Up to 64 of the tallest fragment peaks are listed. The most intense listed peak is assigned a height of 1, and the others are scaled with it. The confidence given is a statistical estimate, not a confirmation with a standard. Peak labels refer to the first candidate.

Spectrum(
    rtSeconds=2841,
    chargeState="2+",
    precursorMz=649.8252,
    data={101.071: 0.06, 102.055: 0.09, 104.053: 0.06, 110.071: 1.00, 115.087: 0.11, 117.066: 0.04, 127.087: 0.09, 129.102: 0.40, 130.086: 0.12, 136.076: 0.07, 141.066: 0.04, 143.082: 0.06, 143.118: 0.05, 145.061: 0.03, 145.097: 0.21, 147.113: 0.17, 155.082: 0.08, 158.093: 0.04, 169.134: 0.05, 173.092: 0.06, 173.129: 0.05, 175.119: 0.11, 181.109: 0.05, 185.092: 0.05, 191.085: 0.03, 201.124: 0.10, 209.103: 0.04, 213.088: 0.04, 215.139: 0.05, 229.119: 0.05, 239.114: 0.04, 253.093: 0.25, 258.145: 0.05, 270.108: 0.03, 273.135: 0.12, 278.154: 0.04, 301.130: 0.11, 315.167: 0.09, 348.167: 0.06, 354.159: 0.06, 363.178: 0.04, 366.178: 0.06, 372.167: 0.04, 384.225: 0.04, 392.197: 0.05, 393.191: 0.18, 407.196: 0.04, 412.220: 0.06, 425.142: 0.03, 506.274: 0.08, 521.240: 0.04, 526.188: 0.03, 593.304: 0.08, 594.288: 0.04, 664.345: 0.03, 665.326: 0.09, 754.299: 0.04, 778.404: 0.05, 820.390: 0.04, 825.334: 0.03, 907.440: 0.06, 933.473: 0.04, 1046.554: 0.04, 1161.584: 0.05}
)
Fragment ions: immonium H at 110.071 | y1-H2O at 129.102 | b2 at 253.093 | y1 at 147.113 | y1-NH3 at 130.086 | internal DI-CO at 201.124 | immonium E at 102.055 | b6 at 665.326 | b3 at 366.178 | immonium M at 104.053 | b3-H2O at 348.167 | b7 at 778.404 | y10 at 1161.584 | internal DI at 229.119 | y3 at 392.197 | y8 at 933.473 | y4 at 521.240 | y7 at 820.390 | y2 at 278.154 | b5 at 594.288 | y9 at 1046.554
Assignment: HDIIDAIENMK, probability 0.99
Formula: C55H91N15O19S | Calculated monoisotopic mass: 1297.6336 Da | Precursor mass error: +1.7 ppm | Intensity explained: 51% | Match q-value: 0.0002 | Precursor neutral mass: 1297.636 Da | Cleavage: one end was not made by the enzyme | Order not shown by the fragments: none

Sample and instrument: Proteolysis: trypsin. Frag. method: HCD.